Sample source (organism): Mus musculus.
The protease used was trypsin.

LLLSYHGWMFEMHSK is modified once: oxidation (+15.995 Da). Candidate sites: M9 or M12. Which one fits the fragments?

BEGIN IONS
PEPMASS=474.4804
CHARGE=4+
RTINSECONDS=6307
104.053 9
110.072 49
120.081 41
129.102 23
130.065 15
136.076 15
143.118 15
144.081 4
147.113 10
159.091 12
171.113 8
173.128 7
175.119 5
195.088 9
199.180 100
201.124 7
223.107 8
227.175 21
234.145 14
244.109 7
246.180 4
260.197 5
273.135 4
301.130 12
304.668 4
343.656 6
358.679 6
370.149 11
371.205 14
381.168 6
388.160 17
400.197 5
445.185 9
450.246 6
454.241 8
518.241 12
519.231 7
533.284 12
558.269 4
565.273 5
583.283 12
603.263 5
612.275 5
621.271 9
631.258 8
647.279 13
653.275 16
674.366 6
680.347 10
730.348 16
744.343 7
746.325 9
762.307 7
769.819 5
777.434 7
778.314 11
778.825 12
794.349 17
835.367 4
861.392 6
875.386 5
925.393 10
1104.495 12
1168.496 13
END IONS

The site of modification is M12; the peptide is LLLSYHGWMFEM(ox)HSK. M12 accounts for y4 at 518.241, y5 at 647.279 and y6 at 794.349, which M9 cannot do.

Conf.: 99%
Identified fragments:
* 147.113 = y1
* 234.145 = y2
* 371.205 = y3
* 518.241 = y4
* 647.279 = y5
* 794.349 = y6
* 925.393 = y7
* 1168.496 = y9
* 653.275 = y10²⁺
* 778.314 = y12²⁺
* 227.175 = b2
* 129.102 = y1-H2O
* 454.241 = y4-CH4SO
* 583.283 = y5-CH4SO
* 730.348 = y6-CH4SO
* 861.392 = y7-CH4SO
* 1104.495 = y9-CH4SO
* 746.325 = y12-CH4SO²⁺
* 769.819 = y12-NH3²⁺
* 199.180 = a2
* 173.128 = LS-CO internal
* 195.088 = HG internal
* 201.124 = LS internal
* 244.109 = GW internal
* 273.135 = YH-CO internal
* 301.130 = YH internal
* 370.149 = SYH-H2O internal
* 381.168 = HGW internal
* 388.160 = SYH internal
* 445.185 = SYHG internal
* 104.053 = Imm-M
* 110.072 = Imm-H
* 120.081 = Imm-F
* 136.076 = Imm-Y
* 159.091 = Imm-W